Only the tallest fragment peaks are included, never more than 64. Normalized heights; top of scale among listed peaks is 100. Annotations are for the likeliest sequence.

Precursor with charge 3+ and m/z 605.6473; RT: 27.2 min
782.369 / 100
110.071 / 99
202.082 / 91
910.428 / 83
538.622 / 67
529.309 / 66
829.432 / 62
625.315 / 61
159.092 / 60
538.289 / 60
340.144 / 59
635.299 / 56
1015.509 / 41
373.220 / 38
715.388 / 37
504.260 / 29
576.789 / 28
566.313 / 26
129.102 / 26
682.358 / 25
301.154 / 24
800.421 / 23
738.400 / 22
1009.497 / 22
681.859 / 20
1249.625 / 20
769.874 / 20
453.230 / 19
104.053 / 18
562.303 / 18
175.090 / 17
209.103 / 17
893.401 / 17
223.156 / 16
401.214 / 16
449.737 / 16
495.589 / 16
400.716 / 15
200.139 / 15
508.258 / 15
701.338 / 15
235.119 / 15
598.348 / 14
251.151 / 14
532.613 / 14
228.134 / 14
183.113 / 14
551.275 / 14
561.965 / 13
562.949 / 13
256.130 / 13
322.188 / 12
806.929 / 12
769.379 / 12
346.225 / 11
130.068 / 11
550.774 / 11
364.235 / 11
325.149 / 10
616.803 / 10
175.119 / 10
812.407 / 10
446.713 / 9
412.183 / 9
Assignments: immonium M (104.05), immonium H (110.07), y1-H2O (129.10), immonium W (159.09), a2 (175.09), int. AH (209.10), int. HI-CO (223.16), int. PH (235.12), int. HI (251.15), int. AHI (322.19), b3 (340.14), int. HIL (364.24), b7²⁺ (400.72), b4 (453.23), y7²⁺ (508.26), y4 (529.31), y12³⁺ (538.29), y12³⁺+i (538.62), b9²⁺ (550.77), b9²⁺+i (551.28), y13³⁺ (561.97), y13³⁺+i (562.30), b5 (566.31), y8²⁺ (576.79), y9-NH3²⁺ (616.80), y9²⁺ (625.32), b10-NH3²⁺ (635.30), y10²⁺ (681.86), y10²⁺+i (682.36), y5 (715.39), y11²⁺ (738.40), b7 (800.42), y12²⁺ (806.93), y6-NH3 (812.41), y6 (829.43), y7 (1015.51), y9 (1249.63)
Potential peptides:
1) MAHILPHWNWPERK: confident
PTMs: none
Monoisotopic mass: 1813.9199 Da
Mass error: +0.1 ppm
Intensity explained: 63%
From protein: Glycoside hydrolase family 2 sugar binding (Amuc_0290, B2UMS6)
Location: 784-797
Precursor neutral mass: 1813.920 Da
Order taken from the database: P11-K14
Probably co-isolated: SNVQFMMPTR (2+, m/z 605.79): y1 (175.12), b2 (202.08), y3 (373.22), y4 (504.26), y6 (782.37), y7 (910.43), y8 (1009.50)

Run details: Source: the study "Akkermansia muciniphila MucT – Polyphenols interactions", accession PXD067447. The sample comes from Akkermansia muciniphila ATCC BAA-835. Sample details: strain: MucT (ATCC BAA-835); material: cells; medium: basal medium; treatment: vehicle control; time: 12 h. The proteins were cleaved with trypsin. The instrument was Orbitrap Exploris 480, and the fragmentation method was HCD.